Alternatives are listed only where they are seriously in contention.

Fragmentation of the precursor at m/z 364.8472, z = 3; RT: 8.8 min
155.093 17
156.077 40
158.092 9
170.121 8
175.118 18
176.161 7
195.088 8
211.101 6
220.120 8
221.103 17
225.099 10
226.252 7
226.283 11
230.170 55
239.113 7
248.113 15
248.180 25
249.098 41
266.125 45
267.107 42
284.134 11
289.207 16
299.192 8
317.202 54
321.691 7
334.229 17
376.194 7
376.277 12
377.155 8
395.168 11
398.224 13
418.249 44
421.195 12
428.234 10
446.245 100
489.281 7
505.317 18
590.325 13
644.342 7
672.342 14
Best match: (tmt)-SEPEHQH
Conf.: secure
Monoisotopic mass: 1091.5199 Da | Precursor mass error: -0.1 ppm | Matched intensity: 61% | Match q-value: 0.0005 | Source protein: Lysophosphatidylserine lipase ABHD12 (ABHD12, Q8N2K0) | Measured neutral mass: 1091.520 Da | Stretches of unproven order: P3-E4
Ion assignments: 446.25 [b(2)], 230.17 [cleaved tag], 317.20 [b(1)], 266.13 [y(2)-18], 418.25 [a(2)], 267.11 [y(2)-17], 156.08 [y(1)], 289.21 [a(1)], 672.34 [b(4)], 421.20 [y(3)], 395.17 [internal-EHQ], 284.13 [y(2)], 428.23 [b(2)-18], 377.16 [internal-EHQ-18], 644.34 [a(4)], 211.10 [y(3)(2+)]

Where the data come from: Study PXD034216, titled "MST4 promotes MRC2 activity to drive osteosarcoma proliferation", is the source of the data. Sampled organism(s): Homo sapiens. Proteins were proteolysed with trypsin. Run on Orbitrap Fusion, fragmented with HCD.